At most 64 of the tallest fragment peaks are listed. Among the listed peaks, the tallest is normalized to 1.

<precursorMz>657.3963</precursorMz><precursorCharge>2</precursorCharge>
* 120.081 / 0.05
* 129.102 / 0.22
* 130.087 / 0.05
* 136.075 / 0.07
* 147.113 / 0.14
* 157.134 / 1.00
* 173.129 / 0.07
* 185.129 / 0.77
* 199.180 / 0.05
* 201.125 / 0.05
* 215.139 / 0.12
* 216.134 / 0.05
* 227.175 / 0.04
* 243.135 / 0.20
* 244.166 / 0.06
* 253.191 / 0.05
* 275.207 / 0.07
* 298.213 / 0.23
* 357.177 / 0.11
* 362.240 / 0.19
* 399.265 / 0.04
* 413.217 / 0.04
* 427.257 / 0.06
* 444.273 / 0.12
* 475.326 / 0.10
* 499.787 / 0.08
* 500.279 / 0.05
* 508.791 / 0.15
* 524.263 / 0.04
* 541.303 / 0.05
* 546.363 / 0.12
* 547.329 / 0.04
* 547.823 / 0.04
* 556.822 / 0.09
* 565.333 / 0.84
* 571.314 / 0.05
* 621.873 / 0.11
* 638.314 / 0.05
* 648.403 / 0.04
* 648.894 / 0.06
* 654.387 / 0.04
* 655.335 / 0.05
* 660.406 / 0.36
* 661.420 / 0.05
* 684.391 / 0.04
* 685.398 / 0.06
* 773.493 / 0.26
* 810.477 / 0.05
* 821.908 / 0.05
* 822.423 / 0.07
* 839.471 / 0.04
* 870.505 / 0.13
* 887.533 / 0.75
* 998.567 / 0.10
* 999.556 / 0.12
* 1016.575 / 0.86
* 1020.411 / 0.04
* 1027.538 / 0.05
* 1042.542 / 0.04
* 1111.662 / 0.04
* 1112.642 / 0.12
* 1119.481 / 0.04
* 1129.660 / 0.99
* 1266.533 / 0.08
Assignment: AILENLNALSKK (secure, 99%)
Modifications: none | Elemental formula: C58H104N16O18 | Explained intensity: 88% | Cleavages seen: 11 of 11 | Protein: A-type ATP synthase subunit I (atpI, Q6LYF2) | Location: 265-276
Fragment ions: {"129.102": "y1-H2O", "130.087": "y1-NH3", "147.113": "y1", "157.134": "a2", "173.129": "int LS-CO", "185.129": "b2", "199.180": "int IL-CO", "201.125": "int LS", "215.139": "int LE-CO", "216.134": "int SK", "227.175": "int IL", "243.135": "int LE", "275.207": "y2", "298.213": "b3", "357.177": "int LEN", "362.240": "y3", "413.217": "int NLNA", "427.257": "b4", "444.273": "y8++", "475.326": "y4", "499.787": "y9-H2O++", "500.279": "y9-NH3++", "508.791": "y9++", "541.303": "b5", "546.363": "y5", "556.822": "y10-NH3++", "565.333": "y10++", "621.873": "y11++", "654.387": "b6", "660.406": "y6", "773.493": "y7", "839.471": "b8", "870.505": "y8-NH3", "887.533": "y8", "998.567": "y9-H2O", "999.556": "y9-NH3", "1016.575": "y9", "1111.662": "y10-H2O", "1112.642": "y10-NH3", "1129.660": "y10"}

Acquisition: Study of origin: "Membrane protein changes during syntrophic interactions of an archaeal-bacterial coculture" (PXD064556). The study's record names Nitratidesulfovibrio vulgaris str. Hildenborough and Methanococcus maripaludis S2. Protease used: trypsin. The mass spectrometer used was Orbitrap Exploris 480, with HCD as the fragmentation method.